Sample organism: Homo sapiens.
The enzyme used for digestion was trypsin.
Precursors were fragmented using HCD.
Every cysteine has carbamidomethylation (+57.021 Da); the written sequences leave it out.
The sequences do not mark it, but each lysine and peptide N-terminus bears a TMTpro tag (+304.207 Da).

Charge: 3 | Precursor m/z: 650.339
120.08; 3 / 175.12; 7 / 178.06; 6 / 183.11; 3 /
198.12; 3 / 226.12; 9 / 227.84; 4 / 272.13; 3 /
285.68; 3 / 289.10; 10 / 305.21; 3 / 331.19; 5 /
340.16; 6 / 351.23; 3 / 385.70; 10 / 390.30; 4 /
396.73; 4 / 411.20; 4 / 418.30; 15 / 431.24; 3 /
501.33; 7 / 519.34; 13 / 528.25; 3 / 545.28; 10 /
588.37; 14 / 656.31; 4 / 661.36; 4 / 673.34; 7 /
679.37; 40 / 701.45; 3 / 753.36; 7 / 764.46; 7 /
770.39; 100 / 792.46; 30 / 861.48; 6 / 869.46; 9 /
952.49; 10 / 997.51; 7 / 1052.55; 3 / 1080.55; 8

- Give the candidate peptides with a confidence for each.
  ITCLCQVPQNAANR
Certainty: 0.99
Close rivals: none found

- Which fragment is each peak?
  175.12 y1, 431.24 y4, 545.28 y5, 673.34 y6, 770.39 y7, 385.70 y7(2+), 869.46 y8, 997.51 y9, 418.30 b1, 519.34 b2, 679.37 b3, 792.46 b4, 952.49 b5, 1080.55 b6, 272.13 y2-NH3, 528.25 y5-NH3, 656.31 y6-NH3, 753.36 y7-NH3, 501.33 b2-H2O, 661.36 b3-H2O, 390.30 a1, 764.46 a4, 1052.55 a6, 198.12 int(PQ-CO), 226.12 int(PQ), 289.10 int(CQ), 340.16 int(PQN), 411.20 int(PQNA), 305.21 tag ion

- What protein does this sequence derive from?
  Alanine--tRNA ligase, cytoplasmic (AARS1, P49588), residues 899 to 912.